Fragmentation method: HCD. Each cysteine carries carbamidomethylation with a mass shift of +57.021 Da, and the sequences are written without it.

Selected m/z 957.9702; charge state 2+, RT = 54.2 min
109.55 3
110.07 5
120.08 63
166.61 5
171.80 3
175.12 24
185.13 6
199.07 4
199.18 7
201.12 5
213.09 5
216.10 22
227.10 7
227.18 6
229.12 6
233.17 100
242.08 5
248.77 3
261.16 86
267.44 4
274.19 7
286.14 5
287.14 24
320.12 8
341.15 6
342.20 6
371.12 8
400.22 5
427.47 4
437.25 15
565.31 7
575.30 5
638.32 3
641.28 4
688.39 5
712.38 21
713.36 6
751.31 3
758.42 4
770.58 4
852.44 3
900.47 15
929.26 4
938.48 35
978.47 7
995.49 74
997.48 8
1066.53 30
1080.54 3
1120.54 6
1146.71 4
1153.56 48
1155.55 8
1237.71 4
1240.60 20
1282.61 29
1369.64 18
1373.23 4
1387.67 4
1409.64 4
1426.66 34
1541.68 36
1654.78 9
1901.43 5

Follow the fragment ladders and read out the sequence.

Neutral precursor mass: 1913.926 Da, from m/z 957.9702 at charge 2+.

We read the y series from the C-terminus, starting from water plus a proton (19.018):
y1 175.12: +156.10 = R
y2 274.19: +99.07 = V
y3 437.25: +163.06 = Y
y4 565.31: +128.06 = Q
y5 712.38: +147.07 = F
y7 938.48: +226.10 = a gap that fits E + P (order open)
y8 995.49: +57.01 = G
y9 1066.53: +71.04 = A
y10 1153.56: +87.03 = S
y11 1282.61: +129.05 = maybe E
y12 1369.64: +87.03 = S
y13 1426.66: +57.02 = G
y14 1541.68: +115.02 = D
y15 1654.78: +113.10 = L/I
From the end of the y ladder to the whole peptide (MH+): 260.15 = a gap that fits F + L/I (order open)

Together the steps give [260.15]LDGS[129.05]SAG[226.10]FQYVR, with each open stretch written as its mass. Mass does not tell L from I, so L stands for either.

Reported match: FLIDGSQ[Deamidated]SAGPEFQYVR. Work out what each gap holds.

FL weighs 260.152, for the gap of 260.15.
Q[Deamidated] weighs 129.043, for the gap of 129.05.
PE weighs 226.095, for the gap of 226.10.
Its calculated mass is 1913.916 Da, and the precursor gives 1913.926.

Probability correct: 0.99
Peaks accounted for: y1 (175.12); y2 (274.19); y3 (437.25); y4 (565.31); y5 (712.38); y7 (938.48); y8 (995.49); y9 (1066.53); y10 (1153.56); y11 (1282.61); y12 (1369.64); y13 (1426.66); y14 (1541.68); y15 (1654.78); b2 (261.16); y8-NH3 (978.47); y13-NH3 (1409.64); a2 (233.17); LI-CO internal (199.18); ID-CO internal (201.12); SAG internal (216.10); PE internal (227.10); LI internal (227.18); ID internal (229.12); IDG internal (286.14); LID internal (342.20); imm(F) (120.08)